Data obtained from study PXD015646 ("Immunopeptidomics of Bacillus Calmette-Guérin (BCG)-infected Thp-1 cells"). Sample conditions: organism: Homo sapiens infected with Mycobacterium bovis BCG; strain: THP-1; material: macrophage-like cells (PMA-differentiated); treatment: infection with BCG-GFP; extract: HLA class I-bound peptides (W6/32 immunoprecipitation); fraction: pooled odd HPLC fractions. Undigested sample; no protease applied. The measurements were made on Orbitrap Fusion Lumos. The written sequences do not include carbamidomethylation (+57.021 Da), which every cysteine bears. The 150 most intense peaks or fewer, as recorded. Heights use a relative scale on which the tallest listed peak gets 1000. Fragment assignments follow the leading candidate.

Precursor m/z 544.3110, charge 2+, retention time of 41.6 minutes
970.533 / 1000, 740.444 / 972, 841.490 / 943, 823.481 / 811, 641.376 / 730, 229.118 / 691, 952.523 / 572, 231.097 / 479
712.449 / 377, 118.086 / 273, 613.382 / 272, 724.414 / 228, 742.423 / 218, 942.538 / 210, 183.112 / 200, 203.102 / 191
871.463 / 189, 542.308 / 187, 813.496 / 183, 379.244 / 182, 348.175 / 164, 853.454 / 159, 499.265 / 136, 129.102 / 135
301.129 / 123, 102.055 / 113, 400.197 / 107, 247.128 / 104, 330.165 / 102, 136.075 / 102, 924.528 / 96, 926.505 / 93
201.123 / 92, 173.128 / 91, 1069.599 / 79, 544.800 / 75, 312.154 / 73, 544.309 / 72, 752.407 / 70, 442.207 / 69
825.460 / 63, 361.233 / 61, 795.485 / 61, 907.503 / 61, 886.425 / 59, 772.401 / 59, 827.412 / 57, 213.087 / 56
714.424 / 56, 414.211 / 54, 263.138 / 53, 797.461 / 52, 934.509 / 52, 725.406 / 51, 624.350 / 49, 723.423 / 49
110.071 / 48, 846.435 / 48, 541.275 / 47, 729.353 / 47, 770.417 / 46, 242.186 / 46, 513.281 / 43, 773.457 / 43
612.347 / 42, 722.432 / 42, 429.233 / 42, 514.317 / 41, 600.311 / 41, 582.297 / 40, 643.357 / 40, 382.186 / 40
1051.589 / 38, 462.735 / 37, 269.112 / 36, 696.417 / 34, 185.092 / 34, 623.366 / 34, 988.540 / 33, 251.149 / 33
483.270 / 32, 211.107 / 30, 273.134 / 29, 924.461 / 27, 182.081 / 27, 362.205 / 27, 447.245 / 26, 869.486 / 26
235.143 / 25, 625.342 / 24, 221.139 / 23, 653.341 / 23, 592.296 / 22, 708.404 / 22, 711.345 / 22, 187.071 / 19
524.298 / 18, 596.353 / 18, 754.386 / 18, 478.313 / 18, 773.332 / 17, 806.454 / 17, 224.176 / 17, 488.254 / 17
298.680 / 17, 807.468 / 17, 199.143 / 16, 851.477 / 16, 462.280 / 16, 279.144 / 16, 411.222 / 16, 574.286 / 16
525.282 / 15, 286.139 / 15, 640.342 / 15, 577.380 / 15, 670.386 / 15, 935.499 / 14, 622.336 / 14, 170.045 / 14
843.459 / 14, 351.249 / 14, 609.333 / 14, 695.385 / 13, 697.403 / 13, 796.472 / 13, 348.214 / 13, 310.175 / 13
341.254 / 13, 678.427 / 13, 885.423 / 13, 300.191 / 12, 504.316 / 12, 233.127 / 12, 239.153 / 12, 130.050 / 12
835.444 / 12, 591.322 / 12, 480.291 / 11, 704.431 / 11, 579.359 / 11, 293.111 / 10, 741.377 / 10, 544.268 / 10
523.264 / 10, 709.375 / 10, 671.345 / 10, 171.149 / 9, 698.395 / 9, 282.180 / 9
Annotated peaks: 102.055 is immonium E, 110.071 is immonium H, 118.086 is y1, 136.075 is immonium Y, 171.149 is VV-CO internal, 173.128 is VT-CO internal, 183.112 is VT-H2O internal, 199.143 is VV internal, 201.123 is VT internal, 203.102 is TE-CO internal, 213.087 is TE-H2O internal, 224.176 is b2-H2O, 229.118 is y2-H2O, 231.097 is TE internal, 235.143 is YV-CO internal, 242.186 is b2, 247.128 is y2, 251.149 is LH internal, 263.138 is YV internal, 273.134 is HY-CO internal, 282.180 is VVT-H2O internal, 300.191 is VVT internal, 301.129 is HY internal, 330.165 is y3-H2O, 348.175 is y3, 351.249 is a3, 361.233 is b3-H2O, 362.205 is YVV internal, 379.244 is b3, 400.197 is HYV internal, 414.211 is LHY internal, 429.233 is y4-H2O, 447.245 is y4, 499.265 is HYVV internal, 513.281 is LHYV internal, 524.298 is b4-H2O, 525.282 is b4-NH3, 542.308 is b4, 544.309 is precursor^2+, 613.382 is a5, 623.366 is b5-H2O, 624.350 is b5-NH3, 641.376 is b5, 709.375 is y6, 712.449 is a6, 722.432 is b6-H2O, 723.423 is b6-NH3, 740.444 is b6, 813.496 is a7, 823.481 is b7-H2O, 841.490 is b7, 846.435 is y7, 942.538 is a8, 952.523 is b8-H2O, 970.533 is b8
Candidate peptides:
1) KLHYVVTEV, high
Elemental formula: C51H82N12O14; Calculated monoisotopic mass: 1086.6073 Da; Mass error: +0.1 ppm; Share of listed intensity explained: 74%; Backbone bonds with an ion: 7 of 8; Precursor neutral mass: 1086.607 Da; Order not fixed by the main ion series: K1-L2